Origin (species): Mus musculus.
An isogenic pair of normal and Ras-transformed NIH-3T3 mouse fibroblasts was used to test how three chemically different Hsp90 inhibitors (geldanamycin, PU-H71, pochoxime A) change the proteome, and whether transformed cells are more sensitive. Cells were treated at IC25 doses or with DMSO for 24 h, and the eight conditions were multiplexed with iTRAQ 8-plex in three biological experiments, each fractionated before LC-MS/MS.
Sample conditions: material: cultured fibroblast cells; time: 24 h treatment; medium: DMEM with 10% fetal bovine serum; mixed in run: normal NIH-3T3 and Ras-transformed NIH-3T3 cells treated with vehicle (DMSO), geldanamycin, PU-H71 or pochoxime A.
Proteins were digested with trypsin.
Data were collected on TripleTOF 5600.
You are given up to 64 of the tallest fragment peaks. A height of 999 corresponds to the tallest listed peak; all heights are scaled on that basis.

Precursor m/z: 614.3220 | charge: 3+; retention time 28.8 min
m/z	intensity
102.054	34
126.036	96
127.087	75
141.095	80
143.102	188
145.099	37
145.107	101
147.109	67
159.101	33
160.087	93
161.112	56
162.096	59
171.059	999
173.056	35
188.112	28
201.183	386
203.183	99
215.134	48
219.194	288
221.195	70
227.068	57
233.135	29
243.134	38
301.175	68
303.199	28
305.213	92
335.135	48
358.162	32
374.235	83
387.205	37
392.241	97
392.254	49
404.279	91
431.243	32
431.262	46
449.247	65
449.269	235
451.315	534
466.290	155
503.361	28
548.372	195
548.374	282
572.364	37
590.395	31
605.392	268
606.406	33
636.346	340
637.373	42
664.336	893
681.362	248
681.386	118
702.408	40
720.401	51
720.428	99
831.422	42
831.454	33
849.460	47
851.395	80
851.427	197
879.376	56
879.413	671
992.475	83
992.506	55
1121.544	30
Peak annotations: 451.315 = y1 | 548.372 = y2 | 605.392 = y3 | 303.199 = y3 2+ | 720.428 = y4 | 849.460 = y5 | 392.241 = b1 | 992.506 = b7 | 1121.544 = b8 | 702.408 = y4-H2O | 831.454 = y5-H2O | 102.054 = imm E | 305.213 = intact tag
Ranked matches:
1. [iTRAQ8plex]-SLSEVGDEDGPK[iTRAQ8plex] (fairly confident)
Modifications: an iTRAQ 8-plex tag on the N-terminus and an iTRAQ 8-plex tag on K12 | Chemical formula: C64[13C]14H129N19[15N]2O29 | Intensity explained: 18% | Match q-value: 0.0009 | Protein: Bromodomain and PHD finger-containing protein 3 (Brpf3, B2KF05) | Position in protein: 402-413 | Neutral mass: 1839.944 Da | Stretches of unproven order: L2-D7